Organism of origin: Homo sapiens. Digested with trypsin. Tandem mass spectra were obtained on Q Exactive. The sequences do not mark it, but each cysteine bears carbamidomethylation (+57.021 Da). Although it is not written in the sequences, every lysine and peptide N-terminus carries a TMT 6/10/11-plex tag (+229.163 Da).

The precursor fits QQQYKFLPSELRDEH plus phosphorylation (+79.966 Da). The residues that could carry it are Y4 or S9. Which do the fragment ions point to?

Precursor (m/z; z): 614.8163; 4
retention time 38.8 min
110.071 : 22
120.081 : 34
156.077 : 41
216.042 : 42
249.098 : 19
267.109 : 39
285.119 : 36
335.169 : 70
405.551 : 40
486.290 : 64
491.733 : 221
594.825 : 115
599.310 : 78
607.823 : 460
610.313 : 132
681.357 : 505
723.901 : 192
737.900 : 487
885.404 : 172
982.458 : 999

The modification sits at Y4, so the peptide is QQQY(ph)KFLPSELRDEH. b6^2+ at 681.357, b7^2+ at 737.900 and y8 at 982.458 can be matched with the modification on Y4, but not with it on S9.

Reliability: high, 99%
Identified fragments: 110.071 [immonium H]; 120.081 [immonium F]; 156.077 [y1]; 216.042 [immonium Y(ph)]; 267.109 [y2-18]; 285.119 [y2]; 335.169 [y5^2+]; 486.290 [b2]; 491.733 [y8^2+]; 599.310 [b5-17^2+]; 607.823 [b5^2+]; 610.313 [prec-18^4+]; 681.357 [b6^2+]; 737.900 [b7^2+]; 885.404 [y7]; 982.458 [y8]